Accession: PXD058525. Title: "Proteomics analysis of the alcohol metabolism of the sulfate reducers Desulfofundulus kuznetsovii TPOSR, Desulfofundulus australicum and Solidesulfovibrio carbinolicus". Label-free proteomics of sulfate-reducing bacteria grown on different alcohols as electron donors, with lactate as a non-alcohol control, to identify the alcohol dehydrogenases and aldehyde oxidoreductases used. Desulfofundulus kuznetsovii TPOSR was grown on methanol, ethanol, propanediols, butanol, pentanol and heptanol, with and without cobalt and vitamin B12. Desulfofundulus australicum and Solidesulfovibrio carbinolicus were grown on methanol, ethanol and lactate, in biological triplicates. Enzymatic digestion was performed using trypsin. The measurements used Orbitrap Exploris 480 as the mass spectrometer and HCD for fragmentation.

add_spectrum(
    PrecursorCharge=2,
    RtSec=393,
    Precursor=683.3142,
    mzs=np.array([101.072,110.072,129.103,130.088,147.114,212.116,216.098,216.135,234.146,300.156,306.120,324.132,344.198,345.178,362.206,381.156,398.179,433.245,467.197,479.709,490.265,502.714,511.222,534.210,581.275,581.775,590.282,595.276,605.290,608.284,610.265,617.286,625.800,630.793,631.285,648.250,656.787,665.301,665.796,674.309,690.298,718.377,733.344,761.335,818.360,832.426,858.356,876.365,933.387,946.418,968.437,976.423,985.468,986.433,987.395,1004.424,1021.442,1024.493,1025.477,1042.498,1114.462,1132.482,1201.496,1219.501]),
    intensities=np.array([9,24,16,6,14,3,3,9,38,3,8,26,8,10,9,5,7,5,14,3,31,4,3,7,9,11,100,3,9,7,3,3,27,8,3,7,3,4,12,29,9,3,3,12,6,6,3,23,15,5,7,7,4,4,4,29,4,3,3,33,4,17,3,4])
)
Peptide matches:
1. DAHGH[Oxidation]NLDGAQSK [90%]
Mods: oxidation on H5
Molecular formula: C54H84N20O22
Monoisotopic mass: 1364.6069 Da
Explained intensity: 86%
Precursor neutral mass: 1364.614 Da
Residues the ladder does not order: none
Matched peaks:
m/z 101.072: Q immonium
m/z 110.072: H immonium
m/z 129.103: y1-H2O
m/z 130.088: y1-NH3
m/z 147.114: y1
m/z 216.098: internal QS
m/z 216.135: y2-H2O
m/z 234.146: y2
m/z 306.120: b3-H2O
m/z 324.132: b3
m/z 344.198: y3-H2O
m/z 345.178: y3-NH3
m/z 362.206: y3
m/z 381.156: b4
m/z 433.245: y4
m/z 467.197: b9^2
m/z 490.265: y5
m/z 502.714: b10^2
m/z 534.210: b5
m/z 581.275: y11-H2O^2
m/z 581.775: y11-H2O^2 M+1
m/z 590.282: y11^2
m/z 605.290: y6
m/z 610.265: b12^2
m/z 617.286: y12-NH3^2
m/z 625.800: y12^2
m/z 648.250: b6
m/z 674.309: precursor-H2O^2
m/z 718.377: y7
m/z 733.344: a7
m/z 761.335: b7
m/z 832.426: y8
m/z 858.356: b8-H2O
m/z 876.365: b8
m/z 933.387: b9
m/z 976.423: a10
m/z 985.468: y9
m/z 987.395: b10-NH3
m/z 1004.424: b10
m/z 1024.493: y10-H2O
m/z 1025.477: y10-NH3
m/z 1042.498: y10
m/z 1132.482: b11
m/z 1201.496: b12-H2O